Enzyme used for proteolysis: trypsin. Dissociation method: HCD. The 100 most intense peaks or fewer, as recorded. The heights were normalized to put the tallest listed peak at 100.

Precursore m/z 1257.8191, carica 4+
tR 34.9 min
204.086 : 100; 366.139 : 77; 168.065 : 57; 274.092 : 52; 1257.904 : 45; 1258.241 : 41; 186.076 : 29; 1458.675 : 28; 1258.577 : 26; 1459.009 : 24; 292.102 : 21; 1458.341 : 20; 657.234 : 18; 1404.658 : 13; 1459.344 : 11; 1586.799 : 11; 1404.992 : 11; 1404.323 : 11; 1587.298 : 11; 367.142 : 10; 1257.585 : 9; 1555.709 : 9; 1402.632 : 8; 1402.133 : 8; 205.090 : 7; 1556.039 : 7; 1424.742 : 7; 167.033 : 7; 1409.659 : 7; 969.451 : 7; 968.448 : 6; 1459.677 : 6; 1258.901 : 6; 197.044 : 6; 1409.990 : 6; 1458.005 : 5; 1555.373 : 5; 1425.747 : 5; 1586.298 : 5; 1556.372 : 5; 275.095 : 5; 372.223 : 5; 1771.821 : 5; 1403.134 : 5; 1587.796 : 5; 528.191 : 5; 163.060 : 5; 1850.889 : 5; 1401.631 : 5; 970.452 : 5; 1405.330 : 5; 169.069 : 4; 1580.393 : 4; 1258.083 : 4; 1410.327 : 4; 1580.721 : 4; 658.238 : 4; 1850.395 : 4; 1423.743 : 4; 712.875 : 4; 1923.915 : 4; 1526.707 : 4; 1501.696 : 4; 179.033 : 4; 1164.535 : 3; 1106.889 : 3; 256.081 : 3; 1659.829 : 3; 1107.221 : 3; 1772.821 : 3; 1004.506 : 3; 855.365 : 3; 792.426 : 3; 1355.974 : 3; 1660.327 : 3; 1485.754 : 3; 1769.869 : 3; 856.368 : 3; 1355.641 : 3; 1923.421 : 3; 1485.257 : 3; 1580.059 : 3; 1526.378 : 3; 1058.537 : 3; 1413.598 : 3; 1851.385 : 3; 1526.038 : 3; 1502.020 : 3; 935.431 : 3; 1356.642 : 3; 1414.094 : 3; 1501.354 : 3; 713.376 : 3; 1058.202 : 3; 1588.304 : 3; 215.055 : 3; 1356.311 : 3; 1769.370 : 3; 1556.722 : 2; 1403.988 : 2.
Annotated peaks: 792.426 (y7); 1004.506 (y9 +PD); 1164.535 (y10 +C(+57.02)); 372.223 (b3-NH3); 168.065 (ox HexNAc-2H2O); 186.076 (ox HexNAc-H2O); 204.086 (ox HexNAc); 274.092 (ox NeuAc-H2O); 292.102 (ox NeuAc); 366.139 (ox HexHexNAc); 528.191 (ox Hex2HexNAc); 657.234 (ox HexHexNAcNeuAc); 1586.298 (Y1++); 169.069 (ox HexNAc-2H2O iso1); 205.090 (ox HexNAc iso1); 275.095 (ox NeuAc-H2O iso1); 367.142 (ox HexHexNAc iso1); 658.238 (ox HexHexNAcNeuAc iso1); 1586.799 (Y1++ iso1); 1587.298 (Y1++ iso2); 1587.796 (Y1++ iso3)
Peptide call: FLKPYTLEEQKN(+2059.73)LTVC(+57.02)PDGALFEQK 0.90
Mods: an N-glycan of composition HexNAc4Hex5Fuc1NeuAc1 on N12 and carbamidomethylation on C16
Formula: C214H339N37O98S
Residues whose order the peaks leave open: F1-V15, P17-D18, G19-K25